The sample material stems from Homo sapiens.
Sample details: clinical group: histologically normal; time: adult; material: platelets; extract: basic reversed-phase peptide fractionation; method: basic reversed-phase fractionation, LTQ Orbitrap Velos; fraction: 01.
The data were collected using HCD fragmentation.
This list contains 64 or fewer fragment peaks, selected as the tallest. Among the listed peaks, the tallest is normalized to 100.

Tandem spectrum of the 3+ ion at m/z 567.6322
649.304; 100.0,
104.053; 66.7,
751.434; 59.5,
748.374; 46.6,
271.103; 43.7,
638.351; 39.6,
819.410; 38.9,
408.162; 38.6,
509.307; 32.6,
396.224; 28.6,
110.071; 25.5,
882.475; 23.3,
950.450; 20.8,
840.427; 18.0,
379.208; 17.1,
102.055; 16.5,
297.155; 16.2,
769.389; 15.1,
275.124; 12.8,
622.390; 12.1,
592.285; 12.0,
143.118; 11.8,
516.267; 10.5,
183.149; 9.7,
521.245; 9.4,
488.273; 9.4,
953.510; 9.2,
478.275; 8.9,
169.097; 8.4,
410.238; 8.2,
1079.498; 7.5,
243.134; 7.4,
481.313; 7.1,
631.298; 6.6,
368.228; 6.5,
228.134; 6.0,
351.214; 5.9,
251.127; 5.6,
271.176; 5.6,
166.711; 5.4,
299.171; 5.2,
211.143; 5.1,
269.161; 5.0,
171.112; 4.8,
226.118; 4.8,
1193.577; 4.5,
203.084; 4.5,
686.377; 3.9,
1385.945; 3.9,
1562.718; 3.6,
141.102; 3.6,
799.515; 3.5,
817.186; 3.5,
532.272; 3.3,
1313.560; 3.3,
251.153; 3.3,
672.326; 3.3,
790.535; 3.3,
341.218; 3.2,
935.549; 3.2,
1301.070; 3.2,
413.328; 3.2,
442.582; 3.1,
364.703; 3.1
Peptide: IPAGAVLEMAVGALHHD
Chance of being right: 99%
Modifications: none
Chemical formula: C75H121N21O22S
Matched intensity: 79%
Backbone bonds with an ion: 12 of 16
Protein's organism: Homo sapiens
Neutral mass: 1699.875 Da
Interpreted peaks: 102.055 E immonium | 104.053 M immonium | 110.071 H immonium | 141.102 int. PA-CO | 143.118 int. AV-CO | 169.097 int. PA | 171.112 int. AV | 183.149 a2 | 203.084 int. MA | 211.143 b2 | 226.118 int. PAG | 228.134 int. GAV | 243.134 int. LE | 271.103 y2 | 275.124 int. HH | 297.155 int. PAGA | 299.171 int. AGAV | 341.218 int. GAVL | 379.208 int. GALH | 396.224 int. PAGAV | 408.162 y3 | 410.238 b5 | 481.313 a6 | 509.307 b6 | 521.245 y4 | 592.285 y5 | 622.390 b7 | 631.298 y6-H2O | 649.304 y6 | 748.374 y7 | 751.434 b8 | 819.410 y8 | 882.475 b9 | 950.450 y9 | 953.510 b10 | 1079.498 y10